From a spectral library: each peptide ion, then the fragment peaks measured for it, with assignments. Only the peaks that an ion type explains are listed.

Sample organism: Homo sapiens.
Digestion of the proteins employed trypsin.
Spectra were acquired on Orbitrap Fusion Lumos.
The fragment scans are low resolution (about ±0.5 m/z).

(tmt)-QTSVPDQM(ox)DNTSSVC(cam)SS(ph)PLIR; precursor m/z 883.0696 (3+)
459.30 2 b2+
498.43 17 y4+
499.42 4 y4+ isotope
544.40 3 y10-H3PO4++
546.39 8 b3+
593.38 3 y10++
627.43 10 b4-H2O+
645.47 100 b4+
646.46 27 b4+ isotope
665.40 12 y5+
672.35 7 b10-H2O++
732.23 40 b11++
752.56 17 y6+
758.70 88 y13++
859.44 61 b14-H2O++
912.48 25 y7+
939.60 7 b15-H2O++
1002.36 35 y17++
1011.54 10 y8+
1012.55 4 y8+ isotope
1185.50 6 y10+
1237.23 12 b20++
Estimated confidence: strong, 95%